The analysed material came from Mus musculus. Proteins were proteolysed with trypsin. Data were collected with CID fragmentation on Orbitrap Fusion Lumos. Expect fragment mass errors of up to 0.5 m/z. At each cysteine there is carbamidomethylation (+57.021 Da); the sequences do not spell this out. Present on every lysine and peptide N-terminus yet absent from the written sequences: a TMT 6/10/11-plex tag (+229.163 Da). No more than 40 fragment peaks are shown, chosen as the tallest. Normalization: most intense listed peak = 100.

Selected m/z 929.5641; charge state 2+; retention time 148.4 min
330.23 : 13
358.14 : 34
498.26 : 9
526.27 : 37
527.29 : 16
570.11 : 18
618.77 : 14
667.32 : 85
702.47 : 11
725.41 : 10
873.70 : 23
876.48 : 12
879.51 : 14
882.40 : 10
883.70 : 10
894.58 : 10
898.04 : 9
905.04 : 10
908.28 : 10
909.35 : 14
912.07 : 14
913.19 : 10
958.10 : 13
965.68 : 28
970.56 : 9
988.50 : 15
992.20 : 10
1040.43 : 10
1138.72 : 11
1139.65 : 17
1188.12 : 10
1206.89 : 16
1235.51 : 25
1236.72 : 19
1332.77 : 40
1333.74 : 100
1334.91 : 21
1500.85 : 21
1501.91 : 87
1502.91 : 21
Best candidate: QPAPPPPLEAAALK
Confidence: fairly high
Not ruled out: nothing close
Intensity explained: 36% | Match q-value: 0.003 | Source protein: Kinectin (Ktn1, Q61595) | Species: Mus musculus | Observed mass: 1857.114 Da
Explained peaks: 330.23 [a1], 358.14 [b1], 498.26 [a3], 526.27 [b3], 527.29 [b3+i], 570.11 [y9²⁺], 667.32 [y11²⁺], 702.47 [y5], 1138.72 [y9], 1139.65 [b9-NH3], 1332.77 [y11], 1500.85 [y13]